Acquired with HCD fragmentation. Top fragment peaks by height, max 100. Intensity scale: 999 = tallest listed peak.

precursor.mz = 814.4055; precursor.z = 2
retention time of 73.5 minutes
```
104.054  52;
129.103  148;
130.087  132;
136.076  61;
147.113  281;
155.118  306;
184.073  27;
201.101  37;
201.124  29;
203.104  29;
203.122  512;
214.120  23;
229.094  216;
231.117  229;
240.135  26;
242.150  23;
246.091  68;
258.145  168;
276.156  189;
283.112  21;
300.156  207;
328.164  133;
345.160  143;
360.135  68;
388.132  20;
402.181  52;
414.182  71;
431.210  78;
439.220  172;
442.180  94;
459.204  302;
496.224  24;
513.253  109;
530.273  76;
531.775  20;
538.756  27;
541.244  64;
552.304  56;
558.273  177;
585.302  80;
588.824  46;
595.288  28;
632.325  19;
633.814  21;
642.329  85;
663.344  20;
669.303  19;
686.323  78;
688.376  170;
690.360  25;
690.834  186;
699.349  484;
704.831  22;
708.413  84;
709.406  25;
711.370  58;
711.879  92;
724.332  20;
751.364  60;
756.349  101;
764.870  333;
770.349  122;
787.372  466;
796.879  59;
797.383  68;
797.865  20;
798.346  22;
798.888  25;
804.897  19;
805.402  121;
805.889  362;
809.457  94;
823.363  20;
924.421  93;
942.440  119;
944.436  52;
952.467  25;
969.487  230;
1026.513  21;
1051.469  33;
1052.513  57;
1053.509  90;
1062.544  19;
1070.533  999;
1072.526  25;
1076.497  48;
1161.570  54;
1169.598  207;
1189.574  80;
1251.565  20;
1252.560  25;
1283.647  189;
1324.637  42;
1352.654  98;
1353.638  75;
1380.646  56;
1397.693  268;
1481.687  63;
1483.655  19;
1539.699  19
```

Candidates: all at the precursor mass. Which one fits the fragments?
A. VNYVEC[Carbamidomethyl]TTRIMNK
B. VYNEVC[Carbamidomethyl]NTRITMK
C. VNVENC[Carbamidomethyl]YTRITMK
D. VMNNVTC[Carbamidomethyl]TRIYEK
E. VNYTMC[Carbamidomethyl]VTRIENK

VMNNVTC[Carbamidomethyl]TRIYEK, choice D.

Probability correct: 0.99
Fragment annotation: y8 at 1070.533 | a2 at 203.122 | y11++ at 699.349 | p-NH3++ at 805.889 | y12++ at 764.870 | b4 at 459.204 | y1 at 147.113 | y11 at 1397.693 | y7 at 969.487 | b2 at 231.117 | internal NN at 229.094 | y9 at 1169.598 | y10 at 1283.647 | y2 at 276.156 | y11-NH3++ at 690.834 | b5 at 558.273 | y3 at 439.220 | y2-H2O at 258.145 | y1-H2O at 129.103 | b3 at 345.160 | internal NNV at 328.164 | y1-NH3 at 130.087 | p-H2O++ at 805.402 | y12-NH3++ at 756.349 | b11 at 1352.654 | y6 at 809.457 | b4-NH3 at 442.180 | y8-NH3 at 1053.509 | y10++ at 642.329 | y5 at 708.413 | b10 at 1189.574 | y9++ at 585.302 | a4 at 431.210 | internal MN at 246.091 | internal MNN at 360.135 | b5-NH3 at 541.244 | b12 at 1481.687 | immonium Y at 136.076 | y8-H2O at 1052.513 | y4 at 552.304 | immonium M at 104.054 | b9 at 1076.497 | internal NN-CO at 201.101 | internal VT at 201.124 | b9++ at 538.756 | y7-NH3 at 952.467 | internal NV at 214.120 | y10-NH3++ at 633.814